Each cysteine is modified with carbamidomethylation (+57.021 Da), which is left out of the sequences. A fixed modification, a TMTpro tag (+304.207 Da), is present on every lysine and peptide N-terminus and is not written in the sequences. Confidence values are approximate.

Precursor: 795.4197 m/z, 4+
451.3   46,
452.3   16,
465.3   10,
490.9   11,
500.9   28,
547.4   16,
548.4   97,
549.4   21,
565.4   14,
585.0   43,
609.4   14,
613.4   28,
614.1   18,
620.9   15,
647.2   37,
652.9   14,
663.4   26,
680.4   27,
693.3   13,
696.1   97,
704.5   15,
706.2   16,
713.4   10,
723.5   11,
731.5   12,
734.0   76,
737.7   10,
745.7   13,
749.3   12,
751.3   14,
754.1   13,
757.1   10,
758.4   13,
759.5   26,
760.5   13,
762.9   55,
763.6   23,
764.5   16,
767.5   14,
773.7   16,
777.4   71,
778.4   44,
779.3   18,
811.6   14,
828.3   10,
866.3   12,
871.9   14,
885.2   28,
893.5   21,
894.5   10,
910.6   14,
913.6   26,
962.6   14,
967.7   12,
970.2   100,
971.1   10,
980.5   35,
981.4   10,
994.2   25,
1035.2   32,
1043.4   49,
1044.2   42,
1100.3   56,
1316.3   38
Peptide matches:
1. ERIPEAPAGPPSDFGLFLSDDDPK 0.99
Share of listed intensity explained: 44%
Cleavages seen: 15 of 23
Precursor neutral mass: 3177.650 Da
Stretches of unproven order: E1-E5, P7-A8, P10-S12
Peak identities: 451.3 y1, 452.3 y1 M+1, 465.3 b5^2+, 490.9 y6^2+, 500.9 b6^2+, 547.4 y7^2+, 548.4 y2, 585.0 b8^2+, 613.4 b9^2+, 620.9 y8^2+, 663.4 y3, 754.1 b12^2+, 811.6 b13^2+, 885.2 b14^2+, 893.5 y5, 894.5 y5 M+1, 913.6 b15^2+, 970.2 b16^2+, 980.5 y6, 981.4 y6 M+1, 1043.4 b17^2+, 1100.3 b18^2+, 1316.3 b22^2+

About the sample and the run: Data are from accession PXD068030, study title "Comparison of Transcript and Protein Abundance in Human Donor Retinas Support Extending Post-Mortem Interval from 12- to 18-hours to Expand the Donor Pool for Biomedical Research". The sample was sourced from Homo sapiens. The sample was digested using trypsin. MS2 spectra: CID, acquired on Orbitrap Eclipse. Expect fragment mass errors of up to 0.5 m/z.